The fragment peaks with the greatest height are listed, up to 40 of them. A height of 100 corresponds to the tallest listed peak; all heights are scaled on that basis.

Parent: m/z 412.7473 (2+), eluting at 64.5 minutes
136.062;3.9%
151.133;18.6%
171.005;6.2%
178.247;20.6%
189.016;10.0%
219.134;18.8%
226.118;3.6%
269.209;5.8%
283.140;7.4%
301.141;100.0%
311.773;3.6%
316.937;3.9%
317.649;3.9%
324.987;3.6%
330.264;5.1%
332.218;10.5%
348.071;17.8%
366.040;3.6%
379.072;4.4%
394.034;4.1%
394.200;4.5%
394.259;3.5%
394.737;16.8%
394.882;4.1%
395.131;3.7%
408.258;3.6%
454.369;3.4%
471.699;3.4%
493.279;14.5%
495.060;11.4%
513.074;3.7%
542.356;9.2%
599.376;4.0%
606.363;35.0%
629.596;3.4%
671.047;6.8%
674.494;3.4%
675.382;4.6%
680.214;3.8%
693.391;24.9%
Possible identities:
* GPAGPILSL	95%
Elemental formula: C38H65N9O11
Calculated monoisotopic mass: 823.4804 Da
Intensity explained: 31%
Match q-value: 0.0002
Source protein: MKI67 FHA domain-interacting nucleolar phosphoprotein (NIFK, Q9BYG3)
Protein positions: 6-14
Protein's organism: Homo sapiens
Measured neutral mass: 823.480 Da
Identified fragments: 219.134 (y2) | 332.218 (y3) | 542.356 (y5) | 599.376 (y6) | 226.118 (b3) | 283.140 (b4) | 493.279 (b6) | 606.363 (b7) | 693.391 (b8) | 675.382 (b8-H2O)

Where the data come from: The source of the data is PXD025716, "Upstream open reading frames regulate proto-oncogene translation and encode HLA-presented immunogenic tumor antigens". The sample derives from Homo sapiens. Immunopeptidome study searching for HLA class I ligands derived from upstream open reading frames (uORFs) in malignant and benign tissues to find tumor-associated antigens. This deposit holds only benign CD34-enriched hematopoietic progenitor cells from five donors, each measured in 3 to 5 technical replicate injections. Recorded for this sample: material: CD34-enriched hematopoietic progenitor cells from mobilized blood; clinical group: benign (no hematological malignancy); extract: HLA class I peptides (W6/32 immunoaffinity); method: nano-LC-MS/MS, Orbitrap Fusion Lumos, CID, positive. The analysis was done without digesting the sample with a protease. Precursor fragmentation: CID.